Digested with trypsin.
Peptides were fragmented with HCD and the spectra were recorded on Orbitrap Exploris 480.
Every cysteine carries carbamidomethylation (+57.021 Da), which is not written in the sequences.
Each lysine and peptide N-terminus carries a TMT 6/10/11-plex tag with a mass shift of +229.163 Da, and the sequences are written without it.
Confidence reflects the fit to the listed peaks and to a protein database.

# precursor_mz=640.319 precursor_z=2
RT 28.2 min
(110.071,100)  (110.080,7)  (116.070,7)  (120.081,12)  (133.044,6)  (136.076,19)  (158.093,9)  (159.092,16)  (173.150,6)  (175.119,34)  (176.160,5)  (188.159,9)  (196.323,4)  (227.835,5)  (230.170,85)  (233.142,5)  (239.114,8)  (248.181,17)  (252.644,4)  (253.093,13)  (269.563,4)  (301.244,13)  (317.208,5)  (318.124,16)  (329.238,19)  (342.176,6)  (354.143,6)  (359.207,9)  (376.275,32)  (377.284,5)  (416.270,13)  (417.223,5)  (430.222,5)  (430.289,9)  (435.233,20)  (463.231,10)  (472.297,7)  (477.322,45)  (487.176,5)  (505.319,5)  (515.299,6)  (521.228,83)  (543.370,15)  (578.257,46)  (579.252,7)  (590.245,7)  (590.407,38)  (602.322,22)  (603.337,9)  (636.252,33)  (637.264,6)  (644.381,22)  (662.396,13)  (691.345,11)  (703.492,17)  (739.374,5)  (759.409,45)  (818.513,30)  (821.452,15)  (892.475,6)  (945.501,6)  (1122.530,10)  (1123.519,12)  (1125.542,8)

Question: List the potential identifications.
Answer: VSIDN[Deamidated]WCR, probability 0.99

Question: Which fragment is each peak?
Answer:
175.12 → y1
521.23 → y3
636.25 → y4
329.24 → b1
416.27 → b2
644.38 → b4
759.41 → b5
158.09 → y1-NH3
318.12 → y2-NH3
301.24 → a1
133.04 → immonium C(cam)
159.09 → immonium W
230.17 → whole tag

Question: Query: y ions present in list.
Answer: y1, y3 and y4.